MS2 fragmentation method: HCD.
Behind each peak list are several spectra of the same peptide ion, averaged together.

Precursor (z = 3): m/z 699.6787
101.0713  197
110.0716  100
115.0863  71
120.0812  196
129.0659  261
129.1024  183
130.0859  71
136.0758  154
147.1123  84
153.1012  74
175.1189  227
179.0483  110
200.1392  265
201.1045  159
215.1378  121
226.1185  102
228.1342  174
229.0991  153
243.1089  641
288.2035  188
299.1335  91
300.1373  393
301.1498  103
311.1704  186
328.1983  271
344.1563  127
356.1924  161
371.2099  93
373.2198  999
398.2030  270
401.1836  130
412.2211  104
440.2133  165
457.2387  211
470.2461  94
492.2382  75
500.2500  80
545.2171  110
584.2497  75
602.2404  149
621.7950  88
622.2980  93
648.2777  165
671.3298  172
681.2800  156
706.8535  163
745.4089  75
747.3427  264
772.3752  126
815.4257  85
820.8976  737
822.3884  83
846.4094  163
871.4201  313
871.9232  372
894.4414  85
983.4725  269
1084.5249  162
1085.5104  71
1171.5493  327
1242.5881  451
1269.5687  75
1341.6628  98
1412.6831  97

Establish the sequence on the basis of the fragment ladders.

Taking the precursor at m/z 699.6787 with its charge of 3+, we get a neutral mass of 2096.014 Da.

The y series is read from the C-terminus and starts from water plus a proton (19.018):
y1 175.1189: +156.1011 = R
y3 373.2198: +198.1009 = a gap, perhaps P + T
y? 648.2777: +275.0579 = an unassigned stretch
y? 747.3427: +99.0650 = V
y? 846.4094: +99.0667 = V
y? 983.4725: +137.0631 = H
y? 1084.5249: +101.0524 = T
y? 1171.5493: +87.0244 = S
y? 1242.5881: +71.0388 = A
y? 1341.6628: +99.0747 = V
y? 1412.6831: +71.0203 = A
From the last y ion to the intact peptide (MH+): 684.34 = an unassigned stretch

Series: b; read from: N-terminus; start: a proton (1.007):
b? 129.0659: +128.0586 = a gap, perhaps Q, or A + G
b? 243.1089: +114.0430 = N
b? 356.1924: +113.0835 = L/I
b? 457.2387: +101.0463 = T

Across the two ladders, b 457.2387 to the complement of y 1412.6831: 228.11 = a gap, perhaps D + L/I, or E + V, or M + P

From these steps alone: <gap 128.0586>NLT<gap 228.11>AVASTHVV<gap 275.0579><gap 198.1009>R. L stands for leucine or isoleucine, which have the same mass.

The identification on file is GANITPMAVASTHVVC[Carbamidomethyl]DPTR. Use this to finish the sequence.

- GA: calculated 128.059, observed 128.0586
- PM: calculated 228.093, observed 228.11
- C[Carbamidomethyl]D: calculated 275.058, observed 275.0579
- PT: calculated 198.100, observed 198.1009
Its calculated mass is 2096.014 Da, and the precursor gives 2096.014.

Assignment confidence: 99%
Fragment matches: 175.1189 [y1] | 373.2198 [y3] | 648.2777 [y5] | 747.3427 [y6] | 846.4094 [y7] | 983.4725 [y8] | 492.2382 [y8++] | 1084.5249 [y9] | 1171.5493 [y10] | 1242.5881 [y11] | 621.7950 [y11++] | 1341.6628 [y12] | 671.3298 [y12++] | 1412.6831 [y13] | 706.8535 [y13++] | 772.3752 [y14++] | 820.8976 [y15++] | 871.4201 [y16++] | 129.0659 [b2] | 243.1089 [b3] | 356.1924 [b4] | 457.2387 [b5] | 440.2133 [b5-NH3] | 101.0713 [a2] | 328.1983 [a4] | 200.1392 [int. NI-CO] | 201.1045 [int. PM-CO] | 215.1378 [int. IT] | 228.1342 [int. NI] | 229.0991 [int. PM] | 300.1373 [int. PMA] | 401.1836 [int. TPMA] | 470.2461 [int. PMAVA] | 110.0716 [immonium H] | 622.2980 [y11++ isotope] | 871.9232 [y16++ isotope] | 1085.5104 [y9 isotope]